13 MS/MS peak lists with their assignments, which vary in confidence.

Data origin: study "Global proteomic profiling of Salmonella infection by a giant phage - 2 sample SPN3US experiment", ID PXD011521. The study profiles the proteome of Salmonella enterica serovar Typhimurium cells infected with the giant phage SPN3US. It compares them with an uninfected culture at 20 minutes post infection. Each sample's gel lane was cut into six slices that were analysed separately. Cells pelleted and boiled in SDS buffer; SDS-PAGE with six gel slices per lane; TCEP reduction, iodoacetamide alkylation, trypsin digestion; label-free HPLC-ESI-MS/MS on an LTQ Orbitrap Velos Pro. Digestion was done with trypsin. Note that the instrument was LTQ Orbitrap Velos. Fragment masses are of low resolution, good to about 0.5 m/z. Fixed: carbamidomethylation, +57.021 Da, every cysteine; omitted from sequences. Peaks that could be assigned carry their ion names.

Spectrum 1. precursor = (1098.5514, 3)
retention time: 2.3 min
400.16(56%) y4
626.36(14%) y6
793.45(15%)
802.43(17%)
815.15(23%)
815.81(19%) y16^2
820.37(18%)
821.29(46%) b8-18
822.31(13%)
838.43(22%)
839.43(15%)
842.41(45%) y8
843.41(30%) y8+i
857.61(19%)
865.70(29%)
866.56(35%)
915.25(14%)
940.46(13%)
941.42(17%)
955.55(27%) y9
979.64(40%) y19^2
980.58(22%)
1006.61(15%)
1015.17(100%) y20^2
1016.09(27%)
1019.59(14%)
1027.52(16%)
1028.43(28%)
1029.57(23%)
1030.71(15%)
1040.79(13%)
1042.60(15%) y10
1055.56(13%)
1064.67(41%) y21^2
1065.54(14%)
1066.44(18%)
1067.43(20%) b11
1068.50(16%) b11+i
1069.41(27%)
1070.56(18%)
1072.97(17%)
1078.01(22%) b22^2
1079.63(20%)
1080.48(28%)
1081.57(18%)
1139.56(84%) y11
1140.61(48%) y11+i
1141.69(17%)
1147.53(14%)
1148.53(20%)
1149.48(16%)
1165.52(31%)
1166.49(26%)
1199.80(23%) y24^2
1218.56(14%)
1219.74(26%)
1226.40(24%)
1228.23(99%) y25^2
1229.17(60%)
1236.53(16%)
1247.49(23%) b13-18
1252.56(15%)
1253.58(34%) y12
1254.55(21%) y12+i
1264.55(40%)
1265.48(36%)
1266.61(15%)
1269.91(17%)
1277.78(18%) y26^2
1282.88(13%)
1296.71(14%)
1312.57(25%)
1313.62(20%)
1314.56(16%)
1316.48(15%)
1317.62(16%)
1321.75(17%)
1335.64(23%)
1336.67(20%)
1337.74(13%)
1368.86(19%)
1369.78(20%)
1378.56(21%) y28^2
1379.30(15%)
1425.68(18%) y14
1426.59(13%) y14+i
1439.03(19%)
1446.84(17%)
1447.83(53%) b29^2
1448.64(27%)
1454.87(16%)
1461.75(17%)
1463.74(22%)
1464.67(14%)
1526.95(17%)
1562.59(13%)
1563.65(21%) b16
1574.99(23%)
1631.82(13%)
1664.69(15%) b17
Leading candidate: GVSFFN[Deamidated]SVGGNVVAQVTGM[Oxidation]GDNPSLSELIGPVK [possible] / GVSFFNSVGGN[Deamidated]VVAQVTGM[Oxidation]GDNPSLSELIGPVK [unlikely] / GVSFFNSVGGNVVAQVTGM[Oxidation]GDNPSLSELIGPVK via the M+1 peak [unlikely] / GVSFFNSVGGNVVAQ[Deamidated]VTGM[Oxidation]GDNPSLSELIGPVK [unlikely]

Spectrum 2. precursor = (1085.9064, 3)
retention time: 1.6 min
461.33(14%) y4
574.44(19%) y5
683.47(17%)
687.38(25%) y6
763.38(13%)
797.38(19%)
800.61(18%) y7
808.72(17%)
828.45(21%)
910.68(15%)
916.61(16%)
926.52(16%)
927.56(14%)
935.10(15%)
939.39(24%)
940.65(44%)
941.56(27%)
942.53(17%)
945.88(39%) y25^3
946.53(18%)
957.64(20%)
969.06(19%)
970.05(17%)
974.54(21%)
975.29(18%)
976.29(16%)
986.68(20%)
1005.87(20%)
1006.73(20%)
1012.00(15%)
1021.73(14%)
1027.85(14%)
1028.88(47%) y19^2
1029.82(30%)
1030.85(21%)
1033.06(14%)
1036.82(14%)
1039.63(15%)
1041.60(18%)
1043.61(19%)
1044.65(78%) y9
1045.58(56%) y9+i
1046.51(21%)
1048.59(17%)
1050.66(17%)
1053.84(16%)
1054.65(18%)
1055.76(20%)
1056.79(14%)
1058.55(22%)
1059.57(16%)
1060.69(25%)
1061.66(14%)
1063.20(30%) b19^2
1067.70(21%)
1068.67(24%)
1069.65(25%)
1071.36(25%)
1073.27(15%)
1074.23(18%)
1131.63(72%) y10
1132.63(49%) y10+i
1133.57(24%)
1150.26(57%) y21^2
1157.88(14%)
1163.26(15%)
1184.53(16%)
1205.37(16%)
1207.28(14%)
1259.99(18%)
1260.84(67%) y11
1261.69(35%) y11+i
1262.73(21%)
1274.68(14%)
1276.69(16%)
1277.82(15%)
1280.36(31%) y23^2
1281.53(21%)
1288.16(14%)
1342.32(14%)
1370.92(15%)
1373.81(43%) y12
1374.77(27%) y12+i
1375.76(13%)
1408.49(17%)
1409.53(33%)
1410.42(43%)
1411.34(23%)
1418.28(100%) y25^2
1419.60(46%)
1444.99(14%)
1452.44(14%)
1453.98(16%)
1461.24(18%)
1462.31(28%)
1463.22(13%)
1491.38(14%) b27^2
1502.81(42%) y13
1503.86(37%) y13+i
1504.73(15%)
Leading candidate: GYLSP[Oxidation]YFINKPETGAVELESPFILLADKK [possible] / GYLSPYFINKP[Oxidation]ETGAVELESPFILLADKK [unlikely]

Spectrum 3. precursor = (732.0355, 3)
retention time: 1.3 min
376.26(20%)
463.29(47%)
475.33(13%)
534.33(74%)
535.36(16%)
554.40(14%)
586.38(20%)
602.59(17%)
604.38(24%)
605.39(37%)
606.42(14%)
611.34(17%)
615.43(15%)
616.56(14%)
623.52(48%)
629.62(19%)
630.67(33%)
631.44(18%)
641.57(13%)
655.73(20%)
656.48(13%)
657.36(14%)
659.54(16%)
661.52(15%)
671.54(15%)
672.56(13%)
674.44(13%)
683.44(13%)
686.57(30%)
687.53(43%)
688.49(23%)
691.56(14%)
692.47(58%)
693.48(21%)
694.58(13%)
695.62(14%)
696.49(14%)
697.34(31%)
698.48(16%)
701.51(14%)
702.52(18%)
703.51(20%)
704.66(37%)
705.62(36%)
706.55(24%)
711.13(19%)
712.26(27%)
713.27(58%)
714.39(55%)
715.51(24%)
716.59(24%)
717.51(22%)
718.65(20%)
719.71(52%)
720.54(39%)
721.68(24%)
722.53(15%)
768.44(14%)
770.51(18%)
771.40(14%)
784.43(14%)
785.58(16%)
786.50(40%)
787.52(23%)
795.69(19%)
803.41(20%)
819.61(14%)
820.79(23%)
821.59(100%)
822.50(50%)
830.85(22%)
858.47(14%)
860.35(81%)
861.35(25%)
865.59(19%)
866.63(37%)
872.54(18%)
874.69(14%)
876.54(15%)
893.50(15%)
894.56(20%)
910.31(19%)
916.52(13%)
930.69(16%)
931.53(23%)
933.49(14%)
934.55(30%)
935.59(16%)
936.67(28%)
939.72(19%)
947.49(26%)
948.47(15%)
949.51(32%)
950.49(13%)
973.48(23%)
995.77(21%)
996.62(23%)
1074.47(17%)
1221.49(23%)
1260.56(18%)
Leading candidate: no peptide assigned

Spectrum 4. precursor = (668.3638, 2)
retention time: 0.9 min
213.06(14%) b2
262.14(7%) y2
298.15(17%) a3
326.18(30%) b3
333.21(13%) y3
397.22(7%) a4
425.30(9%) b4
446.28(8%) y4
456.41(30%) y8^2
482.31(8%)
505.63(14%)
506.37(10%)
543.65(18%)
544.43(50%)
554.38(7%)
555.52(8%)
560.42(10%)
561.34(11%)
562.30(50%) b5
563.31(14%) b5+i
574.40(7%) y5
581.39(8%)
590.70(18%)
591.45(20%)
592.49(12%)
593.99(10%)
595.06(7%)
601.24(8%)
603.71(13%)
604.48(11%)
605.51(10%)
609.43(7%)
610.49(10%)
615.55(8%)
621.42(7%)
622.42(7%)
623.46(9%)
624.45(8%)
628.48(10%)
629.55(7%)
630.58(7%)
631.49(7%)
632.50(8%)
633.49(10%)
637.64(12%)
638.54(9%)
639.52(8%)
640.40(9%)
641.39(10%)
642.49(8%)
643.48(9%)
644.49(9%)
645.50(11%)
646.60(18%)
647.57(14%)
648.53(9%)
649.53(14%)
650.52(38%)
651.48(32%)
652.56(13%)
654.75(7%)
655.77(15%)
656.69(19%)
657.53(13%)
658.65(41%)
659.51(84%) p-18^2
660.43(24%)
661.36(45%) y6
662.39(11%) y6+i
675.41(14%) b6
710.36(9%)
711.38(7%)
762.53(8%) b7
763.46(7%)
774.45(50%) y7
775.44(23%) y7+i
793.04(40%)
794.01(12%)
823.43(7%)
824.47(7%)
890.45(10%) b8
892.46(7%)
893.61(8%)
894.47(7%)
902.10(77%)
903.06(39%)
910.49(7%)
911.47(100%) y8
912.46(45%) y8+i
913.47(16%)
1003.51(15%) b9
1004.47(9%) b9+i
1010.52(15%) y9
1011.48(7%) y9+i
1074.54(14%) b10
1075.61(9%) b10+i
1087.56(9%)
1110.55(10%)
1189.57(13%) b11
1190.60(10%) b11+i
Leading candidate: [Delta:H(2)C(2)]-EGLVHISQIADK [probable]
Precursor mass error: -4.8 ppm

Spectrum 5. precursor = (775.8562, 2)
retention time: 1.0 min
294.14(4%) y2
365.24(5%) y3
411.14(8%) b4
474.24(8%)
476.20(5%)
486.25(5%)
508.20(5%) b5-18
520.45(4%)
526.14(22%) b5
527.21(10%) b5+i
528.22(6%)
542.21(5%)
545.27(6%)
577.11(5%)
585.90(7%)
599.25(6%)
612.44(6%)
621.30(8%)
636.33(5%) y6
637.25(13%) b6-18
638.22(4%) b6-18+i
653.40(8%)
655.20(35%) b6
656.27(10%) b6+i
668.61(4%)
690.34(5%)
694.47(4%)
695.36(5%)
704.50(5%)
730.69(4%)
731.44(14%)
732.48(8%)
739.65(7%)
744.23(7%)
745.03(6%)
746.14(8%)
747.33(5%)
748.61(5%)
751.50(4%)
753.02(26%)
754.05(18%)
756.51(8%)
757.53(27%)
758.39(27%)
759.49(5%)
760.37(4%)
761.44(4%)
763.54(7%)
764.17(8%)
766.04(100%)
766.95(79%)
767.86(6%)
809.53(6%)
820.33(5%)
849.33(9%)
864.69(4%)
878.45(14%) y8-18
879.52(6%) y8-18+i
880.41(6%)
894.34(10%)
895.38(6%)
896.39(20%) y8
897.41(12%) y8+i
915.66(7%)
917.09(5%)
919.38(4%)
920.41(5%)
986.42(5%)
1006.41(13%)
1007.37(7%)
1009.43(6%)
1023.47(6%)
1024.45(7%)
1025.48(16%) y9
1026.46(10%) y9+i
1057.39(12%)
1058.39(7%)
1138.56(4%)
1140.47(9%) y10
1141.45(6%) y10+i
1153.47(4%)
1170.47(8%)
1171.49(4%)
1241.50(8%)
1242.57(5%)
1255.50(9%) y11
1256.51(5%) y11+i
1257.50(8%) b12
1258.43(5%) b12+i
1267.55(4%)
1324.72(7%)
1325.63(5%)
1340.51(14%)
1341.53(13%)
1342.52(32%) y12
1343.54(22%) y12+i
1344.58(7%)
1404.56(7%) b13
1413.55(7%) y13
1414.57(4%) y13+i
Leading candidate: HASDDEP[Oxidation]FSALAFK [possible]

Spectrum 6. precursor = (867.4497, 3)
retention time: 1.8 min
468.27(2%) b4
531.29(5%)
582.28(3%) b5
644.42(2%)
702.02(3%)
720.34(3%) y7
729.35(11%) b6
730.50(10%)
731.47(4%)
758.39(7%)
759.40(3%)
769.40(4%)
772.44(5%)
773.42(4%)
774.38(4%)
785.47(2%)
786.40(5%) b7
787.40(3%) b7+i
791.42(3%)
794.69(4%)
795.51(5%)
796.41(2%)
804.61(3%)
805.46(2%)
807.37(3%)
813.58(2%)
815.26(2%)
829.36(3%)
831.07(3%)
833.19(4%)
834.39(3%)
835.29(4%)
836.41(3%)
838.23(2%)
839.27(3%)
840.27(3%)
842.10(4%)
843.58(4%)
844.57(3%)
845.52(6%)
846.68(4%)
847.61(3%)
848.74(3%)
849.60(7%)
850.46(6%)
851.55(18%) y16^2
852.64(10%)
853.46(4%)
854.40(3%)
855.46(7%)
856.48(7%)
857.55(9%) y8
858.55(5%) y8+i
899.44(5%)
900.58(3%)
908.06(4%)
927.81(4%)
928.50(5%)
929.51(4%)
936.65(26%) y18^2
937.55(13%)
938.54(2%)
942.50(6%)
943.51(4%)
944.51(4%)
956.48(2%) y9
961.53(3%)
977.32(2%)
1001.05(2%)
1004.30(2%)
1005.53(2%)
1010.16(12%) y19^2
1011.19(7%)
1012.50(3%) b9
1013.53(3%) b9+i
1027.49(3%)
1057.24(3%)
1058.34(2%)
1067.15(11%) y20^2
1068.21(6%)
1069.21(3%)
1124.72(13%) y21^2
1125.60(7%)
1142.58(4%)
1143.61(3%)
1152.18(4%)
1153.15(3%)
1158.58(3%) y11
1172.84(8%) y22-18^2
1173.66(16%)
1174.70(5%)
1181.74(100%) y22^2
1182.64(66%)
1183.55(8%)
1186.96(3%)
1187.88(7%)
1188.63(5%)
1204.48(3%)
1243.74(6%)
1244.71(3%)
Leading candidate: [Delta:H(2)C(2)]-VINDNFGIIEGLMTTVHATTATQK [probable]
Precursor mass error: -1.7 ppm

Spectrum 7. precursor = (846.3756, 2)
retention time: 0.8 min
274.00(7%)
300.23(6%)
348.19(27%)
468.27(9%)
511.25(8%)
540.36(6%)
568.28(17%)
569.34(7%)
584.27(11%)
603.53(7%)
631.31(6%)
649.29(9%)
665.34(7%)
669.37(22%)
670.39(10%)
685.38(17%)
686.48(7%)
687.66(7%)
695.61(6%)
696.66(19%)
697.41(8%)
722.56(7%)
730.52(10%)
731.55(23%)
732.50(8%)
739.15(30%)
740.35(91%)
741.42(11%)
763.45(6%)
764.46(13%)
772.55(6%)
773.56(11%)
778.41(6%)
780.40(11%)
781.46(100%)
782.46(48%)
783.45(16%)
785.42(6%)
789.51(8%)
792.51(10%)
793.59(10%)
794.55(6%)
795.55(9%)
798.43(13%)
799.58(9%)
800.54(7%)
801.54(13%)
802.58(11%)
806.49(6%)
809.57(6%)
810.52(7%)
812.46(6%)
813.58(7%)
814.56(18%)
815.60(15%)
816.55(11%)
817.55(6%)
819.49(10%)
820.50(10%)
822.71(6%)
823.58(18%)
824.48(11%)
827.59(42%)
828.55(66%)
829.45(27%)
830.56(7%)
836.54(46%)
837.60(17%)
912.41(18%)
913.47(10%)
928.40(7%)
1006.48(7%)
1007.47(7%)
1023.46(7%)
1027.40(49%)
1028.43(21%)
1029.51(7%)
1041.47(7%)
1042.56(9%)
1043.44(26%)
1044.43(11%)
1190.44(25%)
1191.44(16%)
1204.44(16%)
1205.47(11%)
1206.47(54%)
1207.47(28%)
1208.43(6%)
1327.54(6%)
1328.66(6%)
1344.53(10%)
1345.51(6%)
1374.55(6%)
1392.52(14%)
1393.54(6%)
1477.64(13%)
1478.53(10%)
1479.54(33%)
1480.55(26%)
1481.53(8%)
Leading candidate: unassigned

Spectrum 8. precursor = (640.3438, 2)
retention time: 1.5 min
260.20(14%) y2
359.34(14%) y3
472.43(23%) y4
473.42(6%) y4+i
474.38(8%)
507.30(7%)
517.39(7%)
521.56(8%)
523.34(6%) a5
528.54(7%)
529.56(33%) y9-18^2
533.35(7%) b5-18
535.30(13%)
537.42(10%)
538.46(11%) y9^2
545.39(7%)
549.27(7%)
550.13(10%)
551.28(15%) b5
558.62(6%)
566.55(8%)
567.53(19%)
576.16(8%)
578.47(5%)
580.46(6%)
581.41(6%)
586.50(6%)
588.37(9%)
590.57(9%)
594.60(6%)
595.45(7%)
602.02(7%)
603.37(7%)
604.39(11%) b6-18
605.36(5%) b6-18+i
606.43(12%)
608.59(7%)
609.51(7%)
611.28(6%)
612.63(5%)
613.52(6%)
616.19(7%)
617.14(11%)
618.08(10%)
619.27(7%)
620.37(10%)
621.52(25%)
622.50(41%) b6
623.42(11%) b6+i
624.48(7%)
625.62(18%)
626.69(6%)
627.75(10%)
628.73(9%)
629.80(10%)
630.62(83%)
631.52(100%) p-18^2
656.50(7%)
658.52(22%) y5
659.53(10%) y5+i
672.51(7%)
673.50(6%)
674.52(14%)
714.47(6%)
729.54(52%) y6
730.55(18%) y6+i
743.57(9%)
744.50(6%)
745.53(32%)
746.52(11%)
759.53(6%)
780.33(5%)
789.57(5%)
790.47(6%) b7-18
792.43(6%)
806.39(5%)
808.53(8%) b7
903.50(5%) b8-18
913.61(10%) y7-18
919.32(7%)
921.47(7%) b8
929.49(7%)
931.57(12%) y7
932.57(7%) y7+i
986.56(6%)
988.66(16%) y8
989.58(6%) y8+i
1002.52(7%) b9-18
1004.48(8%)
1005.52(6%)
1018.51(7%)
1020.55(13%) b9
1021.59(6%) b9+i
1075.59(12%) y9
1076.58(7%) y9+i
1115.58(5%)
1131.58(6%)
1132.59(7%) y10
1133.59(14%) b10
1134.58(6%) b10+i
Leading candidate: FGSGW[Oxidation]AWLVLK [possible] / FGSGWAW[Oxidation]LVLK [unlikely]

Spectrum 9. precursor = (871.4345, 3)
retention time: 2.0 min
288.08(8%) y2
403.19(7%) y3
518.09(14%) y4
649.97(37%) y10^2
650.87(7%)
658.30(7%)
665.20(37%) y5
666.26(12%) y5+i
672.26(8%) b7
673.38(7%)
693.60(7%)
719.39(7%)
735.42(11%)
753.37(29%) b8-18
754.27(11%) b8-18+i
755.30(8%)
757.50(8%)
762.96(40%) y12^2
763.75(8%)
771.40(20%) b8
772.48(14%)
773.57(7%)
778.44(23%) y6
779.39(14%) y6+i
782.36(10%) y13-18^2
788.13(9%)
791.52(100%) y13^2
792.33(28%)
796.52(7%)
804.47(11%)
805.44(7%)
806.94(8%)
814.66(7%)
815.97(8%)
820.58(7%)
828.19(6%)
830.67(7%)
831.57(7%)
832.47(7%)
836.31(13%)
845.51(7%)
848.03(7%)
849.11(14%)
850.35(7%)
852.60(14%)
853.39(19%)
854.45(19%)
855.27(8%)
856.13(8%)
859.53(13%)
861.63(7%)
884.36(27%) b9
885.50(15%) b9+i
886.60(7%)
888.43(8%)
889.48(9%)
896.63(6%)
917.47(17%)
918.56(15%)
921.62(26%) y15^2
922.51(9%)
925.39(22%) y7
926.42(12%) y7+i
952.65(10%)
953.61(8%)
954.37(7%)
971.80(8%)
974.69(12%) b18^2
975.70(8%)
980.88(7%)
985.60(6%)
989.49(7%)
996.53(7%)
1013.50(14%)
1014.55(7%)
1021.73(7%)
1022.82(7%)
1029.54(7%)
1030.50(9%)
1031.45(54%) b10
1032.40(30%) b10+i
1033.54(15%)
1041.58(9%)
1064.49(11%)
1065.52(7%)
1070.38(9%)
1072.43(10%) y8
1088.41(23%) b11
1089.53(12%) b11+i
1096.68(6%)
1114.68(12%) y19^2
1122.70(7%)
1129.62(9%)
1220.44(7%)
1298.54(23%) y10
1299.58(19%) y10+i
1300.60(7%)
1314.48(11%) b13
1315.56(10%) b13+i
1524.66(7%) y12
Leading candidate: [Acetyl]-ATGIADTVLFGPEPEFFLFDDIR [possible]

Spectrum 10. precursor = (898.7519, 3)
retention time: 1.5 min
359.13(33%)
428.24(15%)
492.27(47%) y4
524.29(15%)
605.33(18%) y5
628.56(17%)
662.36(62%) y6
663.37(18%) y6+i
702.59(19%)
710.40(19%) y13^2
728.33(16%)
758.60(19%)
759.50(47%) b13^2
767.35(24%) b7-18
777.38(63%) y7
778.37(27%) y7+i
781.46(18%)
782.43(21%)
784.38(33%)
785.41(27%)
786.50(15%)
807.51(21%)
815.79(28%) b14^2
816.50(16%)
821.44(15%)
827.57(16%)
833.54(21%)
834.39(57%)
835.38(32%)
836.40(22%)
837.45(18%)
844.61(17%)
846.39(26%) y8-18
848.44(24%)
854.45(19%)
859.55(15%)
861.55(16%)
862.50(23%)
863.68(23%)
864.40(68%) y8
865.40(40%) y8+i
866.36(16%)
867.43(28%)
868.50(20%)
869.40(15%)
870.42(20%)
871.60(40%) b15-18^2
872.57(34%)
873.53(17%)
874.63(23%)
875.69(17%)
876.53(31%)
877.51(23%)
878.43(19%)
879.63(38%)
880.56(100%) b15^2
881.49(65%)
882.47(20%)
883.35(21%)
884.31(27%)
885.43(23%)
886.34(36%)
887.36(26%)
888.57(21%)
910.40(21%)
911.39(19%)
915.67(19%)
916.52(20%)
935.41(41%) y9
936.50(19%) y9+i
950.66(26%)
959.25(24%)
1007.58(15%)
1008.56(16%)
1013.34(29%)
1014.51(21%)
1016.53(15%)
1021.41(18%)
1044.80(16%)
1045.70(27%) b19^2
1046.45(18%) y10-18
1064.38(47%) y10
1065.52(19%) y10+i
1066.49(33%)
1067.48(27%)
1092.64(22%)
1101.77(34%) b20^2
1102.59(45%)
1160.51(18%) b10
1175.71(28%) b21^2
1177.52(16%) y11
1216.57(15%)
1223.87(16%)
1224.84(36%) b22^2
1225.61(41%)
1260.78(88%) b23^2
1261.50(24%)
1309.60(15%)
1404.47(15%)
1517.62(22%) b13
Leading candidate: IEN[Deamidated]QEGLNNFDEILEASDGIM[Oxidation]VAR [unlikely] / IENQ[Deamidated]EGLNNFDEILEASDGIM[Oxidation]VAR [unlikely] / IENQEGLN[Deamidated]NFDEILEASDGIM[Oxidation]VAR [unlikely] / IENQEGLNN[Deamidated]FDEILEASDGIM[Oxidation]VAR [unlikely]

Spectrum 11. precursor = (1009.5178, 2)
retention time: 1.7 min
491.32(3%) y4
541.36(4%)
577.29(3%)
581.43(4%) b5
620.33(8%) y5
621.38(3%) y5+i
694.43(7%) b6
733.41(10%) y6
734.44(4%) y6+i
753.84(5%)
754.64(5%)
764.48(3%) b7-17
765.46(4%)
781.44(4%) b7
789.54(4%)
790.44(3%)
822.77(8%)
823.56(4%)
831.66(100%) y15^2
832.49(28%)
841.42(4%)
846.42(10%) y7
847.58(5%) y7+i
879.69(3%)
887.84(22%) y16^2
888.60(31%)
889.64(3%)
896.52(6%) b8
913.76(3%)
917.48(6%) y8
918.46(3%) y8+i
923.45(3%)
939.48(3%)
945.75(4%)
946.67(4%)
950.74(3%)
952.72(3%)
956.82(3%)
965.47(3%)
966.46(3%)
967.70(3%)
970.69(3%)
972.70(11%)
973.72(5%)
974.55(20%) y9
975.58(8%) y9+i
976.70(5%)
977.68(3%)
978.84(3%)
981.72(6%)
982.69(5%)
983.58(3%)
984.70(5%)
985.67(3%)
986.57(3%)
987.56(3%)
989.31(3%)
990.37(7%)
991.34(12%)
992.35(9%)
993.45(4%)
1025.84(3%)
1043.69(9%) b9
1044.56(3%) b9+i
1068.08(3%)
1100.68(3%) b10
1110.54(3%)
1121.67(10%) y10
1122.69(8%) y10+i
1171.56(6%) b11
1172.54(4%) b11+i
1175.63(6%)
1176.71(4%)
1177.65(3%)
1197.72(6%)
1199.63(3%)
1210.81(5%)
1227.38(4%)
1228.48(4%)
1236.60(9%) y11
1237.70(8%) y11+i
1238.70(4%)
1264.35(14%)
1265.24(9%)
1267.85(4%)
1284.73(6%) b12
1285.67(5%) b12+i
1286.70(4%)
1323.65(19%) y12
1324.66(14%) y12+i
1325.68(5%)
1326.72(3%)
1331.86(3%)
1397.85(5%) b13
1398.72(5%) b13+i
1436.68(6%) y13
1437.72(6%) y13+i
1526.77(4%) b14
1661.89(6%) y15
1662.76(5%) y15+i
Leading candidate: LELPQLSDFGALLEEQSK via the M+1 peak [probable]
Chemical formula: C90H145N21O31

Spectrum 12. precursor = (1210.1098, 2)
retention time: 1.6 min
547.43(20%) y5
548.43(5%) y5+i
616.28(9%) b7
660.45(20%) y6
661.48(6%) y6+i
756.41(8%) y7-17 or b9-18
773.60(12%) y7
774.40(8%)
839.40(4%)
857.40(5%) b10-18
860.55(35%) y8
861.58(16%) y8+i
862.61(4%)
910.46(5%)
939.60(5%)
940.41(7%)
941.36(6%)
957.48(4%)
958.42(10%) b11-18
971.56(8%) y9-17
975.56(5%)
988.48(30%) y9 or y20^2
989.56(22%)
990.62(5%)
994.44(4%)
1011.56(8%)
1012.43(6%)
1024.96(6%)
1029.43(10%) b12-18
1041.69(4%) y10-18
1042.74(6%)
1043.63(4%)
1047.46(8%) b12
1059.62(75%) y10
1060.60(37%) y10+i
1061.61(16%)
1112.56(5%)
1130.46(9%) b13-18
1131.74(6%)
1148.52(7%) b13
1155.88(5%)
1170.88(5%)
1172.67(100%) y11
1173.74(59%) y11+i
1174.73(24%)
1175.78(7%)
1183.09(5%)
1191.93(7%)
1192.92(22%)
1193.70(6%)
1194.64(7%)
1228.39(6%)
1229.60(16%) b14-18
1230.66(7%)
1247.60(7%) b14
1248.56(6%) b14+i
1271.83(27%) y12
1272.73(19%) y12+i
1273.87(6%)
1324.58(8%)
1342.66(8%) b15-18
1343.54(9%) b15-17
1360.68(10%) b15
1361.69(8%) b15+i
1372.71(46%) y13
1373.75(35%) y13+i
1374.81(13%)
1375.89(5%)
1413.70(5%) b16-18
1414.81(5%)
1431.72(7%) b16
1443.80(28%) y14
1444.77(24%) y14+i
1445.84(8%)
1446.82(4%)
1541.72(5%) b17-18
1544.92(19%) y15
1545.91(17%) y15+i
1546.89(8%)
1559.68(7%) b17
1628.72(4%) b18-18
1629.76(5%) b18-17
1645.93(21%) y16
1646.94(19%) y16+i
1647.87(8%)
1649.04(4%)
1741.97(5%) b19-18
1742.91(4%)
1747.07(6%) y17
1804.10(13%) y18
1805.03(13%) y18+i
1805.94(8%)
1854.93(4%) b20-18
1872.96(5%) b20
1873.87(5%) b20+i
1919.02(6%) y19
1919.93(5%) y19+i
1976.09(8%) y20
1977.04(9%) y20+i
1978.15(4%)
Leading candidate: AN[Deamidated]DAAGDGTTTATVLAQSIITEGLK [probable]
Chemical formula: C101H171N27O41
Precursor mass error: -3.1 ppm

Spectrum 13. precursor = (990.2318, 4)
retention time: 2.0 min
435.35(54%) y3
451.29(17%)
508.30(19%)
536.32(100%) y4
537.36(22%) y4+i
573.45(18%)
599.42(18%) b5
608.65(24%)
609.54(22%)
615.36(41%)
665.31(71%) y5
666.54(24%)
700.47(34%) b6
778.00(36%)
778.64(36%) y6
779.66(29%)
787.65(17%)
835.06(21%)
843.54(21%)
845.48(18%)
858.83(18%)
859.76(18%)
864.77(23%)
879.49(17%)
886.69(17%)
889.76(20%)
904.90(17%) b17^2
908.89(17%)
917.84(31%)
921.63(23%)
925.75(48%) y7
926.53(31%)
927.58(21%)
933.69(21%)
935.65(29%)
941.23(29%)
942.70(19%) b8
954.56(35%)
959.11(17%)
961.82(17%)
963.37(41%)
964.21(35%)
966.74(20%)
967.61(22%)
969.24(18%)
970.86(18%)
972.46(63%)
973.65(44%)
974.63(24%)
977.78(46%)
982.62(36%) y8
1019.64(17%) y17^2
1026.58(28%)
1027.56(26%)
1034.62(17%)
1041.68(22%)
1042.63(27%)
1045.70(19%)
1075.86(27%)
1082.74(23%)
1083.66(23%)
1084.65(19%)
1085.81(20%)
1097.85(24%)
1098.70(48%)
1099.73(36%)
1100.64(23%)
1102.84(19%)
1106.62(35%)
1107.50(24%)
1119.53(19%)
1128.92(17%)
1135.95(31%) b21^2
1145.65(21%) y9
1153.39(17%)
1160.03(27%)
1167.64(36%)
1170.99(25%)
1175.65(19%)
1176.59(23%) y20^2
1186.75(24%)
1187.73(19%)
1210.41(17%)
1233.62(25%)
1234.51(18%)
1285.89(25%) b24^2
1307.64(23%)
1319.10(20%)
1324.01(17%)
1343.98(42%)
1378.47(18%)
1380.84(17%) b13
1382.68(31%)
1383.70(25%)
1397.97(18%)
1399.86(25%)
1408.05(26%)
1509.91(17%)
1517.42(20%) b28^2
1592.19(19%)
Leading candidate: VCPIETP[Oxidation]EGPNIGLINSLSVYAQTNEYGFLETPYR [unlikely] / VCP[Oxidation]IETPEGPNIGLINSLSVYAQTNEYGFLETPYR [unlikely] / VCPIETPEGP[Oxidation]NIGLINSLSVYAQTNEYGFLETPYR [unlikely]